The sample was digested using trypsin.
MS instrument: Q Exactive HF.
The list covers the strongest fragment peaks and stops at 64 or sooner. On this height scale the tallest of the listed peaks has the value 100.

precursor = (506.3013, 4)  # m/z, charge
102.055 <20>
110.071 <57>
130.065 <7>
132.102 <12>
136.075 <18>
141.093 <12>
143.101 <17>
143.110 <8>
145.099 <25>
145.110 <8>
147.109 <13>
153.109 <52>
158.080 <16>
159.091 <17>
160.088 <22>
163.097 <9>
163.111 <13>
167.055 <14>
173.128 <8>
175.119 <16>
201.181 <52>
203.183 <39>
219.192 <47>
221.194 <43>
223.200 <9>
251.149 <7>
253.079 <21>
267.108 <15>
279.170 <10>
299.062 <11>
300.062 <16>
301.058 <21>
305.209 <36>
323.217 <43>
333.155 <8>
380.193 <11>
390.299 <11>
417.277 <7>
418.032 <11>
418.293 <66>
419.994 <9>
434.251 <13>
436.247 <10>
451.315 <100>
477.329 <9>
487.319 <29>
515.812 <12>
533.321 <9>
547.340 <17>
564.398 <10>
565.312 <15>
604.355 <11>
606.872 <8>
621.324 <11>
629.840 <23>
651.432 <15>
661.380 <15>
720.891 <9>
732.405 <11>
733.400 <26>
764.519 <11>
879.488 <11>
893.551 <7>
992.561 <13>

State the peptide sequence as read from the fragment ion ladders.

The uncharged mass of the precursor at m/z 506.3013 (4+) is 2021.176 Da.

Beginning at water plus a proton (19.018), read the y ions from the C-terminus:
y1 451.315: +432.297 = K(+304.21)
y2 564.398: +113.083 = L/I
y3 651.432: +87.034 = S
y4 764.519: +113.087 = L/I
y5 893.551: +129.032 = E
Gap between the last y ion and the whole peptide (MH+): 1128.63 = a gap, left open

Stepping through the b ions from the N-terminus, beginning from a proton (1.007):
b1 418.293: +417.286 = L/I with the terminal +304.21
b2 547.340: +129.047 = E
b3 661.380: +114.040 = N
b4 732.405: +71.025 = A
b5 879.488: +147.083 = F
b6 992.561: +113.073 = L/I

From b 992.561, y 893.551 and the neutral mass: 137.08 = H

Match: (itraq8)-LENAFIHEISIK(itraq8), calculated mass 2021.177 Da. Telling L from I takes more than these masses.

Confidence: confident
Peak annotations:
- 451.315: y1
- 418.293: b1
- 110.071: H immonium
- 305.209: tag ion
- 629.840: b8^2
- 102.055: E immonium
- 547.340: b2
- 661.380: b3
- 565.312: b7^2
- 651.432: y3
- 992.561: b6
- 515.812: y6^2
- 390.299: a1
- 764.519: y4
- 732.405: b4
- 380.193: int IHE
- 621.324: b8-NH3^2
- 879.488: b5
- 564.398: y2
- 720.891: b10-H2O^2
- 333.155: int NAF
- 893.551: y5